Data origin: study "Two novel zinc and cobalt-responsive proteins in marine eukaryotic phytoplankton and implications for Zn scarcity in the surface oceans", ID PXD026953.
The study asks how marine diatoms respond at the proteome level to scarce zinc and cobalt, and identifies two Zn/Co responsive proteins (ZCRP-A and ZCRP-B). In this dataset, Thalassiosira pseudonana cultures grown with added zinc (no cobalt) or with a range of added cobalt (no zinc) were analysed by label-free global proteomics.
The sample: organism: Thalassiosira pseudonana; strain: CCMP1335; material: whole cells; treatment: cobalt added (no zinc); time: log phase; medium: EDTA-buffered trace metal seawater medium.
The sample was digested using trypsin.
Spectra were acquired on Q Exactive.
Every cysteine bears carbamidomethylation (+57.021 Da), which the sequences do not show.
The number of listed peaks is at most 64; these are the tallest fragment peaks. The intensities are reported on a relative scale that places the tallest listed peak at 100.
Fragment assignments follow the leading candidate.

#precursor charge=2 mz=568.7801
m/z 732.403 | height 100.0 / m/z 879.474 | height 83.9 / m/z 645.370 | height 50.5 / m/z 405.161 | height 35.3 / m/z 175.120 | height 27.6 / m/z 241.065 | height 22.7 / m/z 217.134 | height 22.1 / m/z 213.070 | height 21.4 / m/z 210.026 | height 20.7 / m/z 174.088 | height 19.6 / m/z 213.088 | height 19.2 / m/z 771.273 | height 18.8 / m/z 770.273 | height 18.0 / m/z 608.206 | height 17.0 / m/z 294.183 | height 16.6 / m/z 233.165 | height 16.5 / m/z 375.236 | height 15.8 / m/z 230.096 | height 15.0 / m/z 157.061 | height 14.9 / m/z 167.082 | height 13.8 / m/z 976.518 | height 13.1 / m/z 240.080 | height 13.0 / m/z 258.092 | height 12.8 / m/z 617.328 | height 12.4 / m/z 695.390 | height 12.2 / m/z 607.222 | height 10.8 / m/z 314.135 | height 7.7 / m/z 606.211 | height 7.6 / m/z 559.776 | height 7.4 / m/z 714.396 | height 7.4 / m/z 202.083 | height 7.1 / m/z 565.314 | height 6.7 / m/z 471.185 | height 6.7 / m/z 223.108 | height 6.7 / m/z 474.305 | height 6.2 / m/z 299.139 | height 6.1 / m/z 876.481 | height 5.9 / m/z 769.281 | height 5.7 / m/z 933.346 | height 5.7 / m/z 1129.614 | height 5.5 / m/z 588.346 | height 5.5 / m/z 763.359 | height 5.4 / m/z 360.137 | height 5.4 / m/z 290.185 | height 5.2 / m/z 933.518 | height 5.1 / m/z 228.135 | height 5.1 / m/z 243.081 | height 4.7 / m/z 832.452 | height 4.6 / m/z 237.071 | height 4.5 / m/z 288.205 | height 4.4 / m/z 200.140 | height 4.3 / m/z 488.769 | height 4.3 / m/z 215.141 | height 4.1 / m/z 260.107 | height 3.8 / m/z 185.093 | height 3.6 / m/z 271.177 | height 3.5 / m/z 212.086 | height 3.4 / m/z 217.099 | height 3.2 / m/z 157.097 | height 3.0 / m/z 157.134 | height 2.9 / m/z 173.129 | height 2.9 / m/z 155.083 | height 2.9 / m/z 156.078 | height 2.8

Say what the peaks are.
175.120 → y1+
230.096 → a2+
240.080 → b2-H2O+
258.092 → b2+
271.177 → y2-NH3+
288.205 → y2+
375.236 → y3+
405.161 → b3+
474.305 → y4+
488.769 → y9++
559.776 → precursor-H2O++
588.346 → y5+
645.370 → y6+
714.396 → y7-H2O+
732.403 → y7+
879.474 → y8+
976.518 → y9+

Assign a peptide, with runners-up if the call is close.
CPFSGNVSIR
ID confidence: 0.99

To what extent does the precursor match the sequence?
The error is +1.1 ppm, given a calculated m/z of 568.7795.

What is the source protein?
RS11, ribosomal protein 11 40S small ribosomal subunit (RS11, B8C1P3, Thalassiosira pseudonana), residues 66 to 75.